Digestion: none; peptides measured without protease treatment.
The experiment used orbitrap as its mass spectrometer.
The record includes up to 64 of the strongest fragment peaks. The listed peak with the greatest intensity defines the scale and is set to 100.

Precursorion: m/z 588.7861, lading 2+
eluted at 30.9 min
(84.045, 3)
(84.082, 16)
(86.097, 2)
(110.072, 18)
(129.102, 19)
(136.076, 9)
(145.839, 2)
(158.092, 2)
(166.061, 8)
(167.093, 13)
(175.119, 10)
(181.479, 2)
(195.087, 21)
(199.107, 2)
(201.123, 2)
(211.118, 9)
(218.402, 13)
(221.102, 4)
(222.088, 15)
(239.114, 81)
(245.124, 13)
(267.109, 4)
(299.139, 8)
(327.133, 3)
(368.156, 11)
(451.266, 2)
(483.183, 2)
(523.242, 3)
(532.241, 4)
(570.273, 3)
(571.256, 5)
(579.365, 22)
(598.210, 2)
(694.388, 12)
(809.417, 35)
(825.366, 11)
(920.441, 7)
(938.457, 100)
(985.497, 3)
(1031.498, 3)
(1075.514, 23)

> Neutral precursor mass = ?
1175.558 Da, the result of (m/z minus 1.00728) times 2.

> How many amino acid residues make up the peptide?
9 residues long.

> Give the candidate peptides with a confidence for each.
1) THEDDKYRL, 99%

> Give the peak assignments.
451.27 y3 +YRL; 579.37 y4 +K; 694.39 y5 +D; 809.42 y6 +D; 938.46 y7 +E; 1075.51 y8 +H; 239.11 b2 +TH; 368.16 b3 +E; 483.18 b4 +D; 598.21 b5 +D; 523.24 b8^2 +KYR; 920.44 y7-18; 221.10 b2-18; 211.12 a2; 267.11 HE internal; 84.05 imm(E-18); 84.08 imm(K-17); 86.10 imm(L/I); 110.07 imm(H); 136.08 imm(Y)